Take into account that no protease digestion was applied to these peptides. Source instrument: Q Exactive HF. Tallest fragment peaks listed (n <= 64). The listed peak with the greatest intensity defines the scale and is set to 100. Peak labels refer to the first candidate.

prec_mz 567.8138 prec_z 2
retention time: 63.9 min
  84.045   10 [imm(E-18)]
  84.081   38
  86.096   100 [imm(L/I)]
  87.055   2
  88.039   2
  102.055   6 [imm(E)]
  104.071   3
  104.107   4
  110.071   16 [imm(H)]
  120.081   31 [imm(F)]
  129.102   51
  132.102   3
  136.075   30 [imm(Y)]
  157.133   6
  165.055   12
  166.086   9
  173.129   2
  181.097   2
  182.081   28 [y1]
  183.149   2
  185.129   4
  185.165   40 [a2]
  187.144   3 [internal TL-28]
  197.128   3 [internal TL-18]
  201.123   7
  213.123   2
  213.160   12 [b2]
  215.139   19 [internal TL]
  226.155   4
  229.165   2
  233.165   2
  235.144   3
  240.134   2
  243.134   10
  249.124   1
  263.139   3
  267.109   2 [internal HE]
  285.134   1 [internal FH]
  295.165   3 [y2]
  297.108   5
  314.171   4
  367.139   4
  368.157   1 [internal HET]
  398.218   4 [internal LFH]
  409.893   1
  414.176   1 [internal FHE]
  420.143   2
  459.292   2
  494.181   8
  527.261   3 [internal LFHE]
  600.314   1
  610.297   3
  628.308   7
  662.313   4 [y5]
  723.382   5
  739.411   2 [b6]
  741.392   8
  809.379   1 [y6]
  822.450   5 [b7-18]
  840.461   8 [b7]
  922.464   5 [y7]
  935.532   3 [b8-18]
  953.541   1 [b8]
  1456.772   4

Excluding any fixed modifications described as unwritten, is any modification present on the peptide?
No.

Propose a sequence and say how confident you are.
  VILFHETLY 99%

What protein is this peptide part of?
Fructose-bisphosphate aldolase A (ALDOA, P04075, Homo sapiens), residues 77 to 85 (not unique: other genes encoding it, 1).

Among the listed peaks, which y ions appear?
y1, y2, y5, y6 and y7.

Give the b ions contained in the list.
b2, b6, b7 and b8.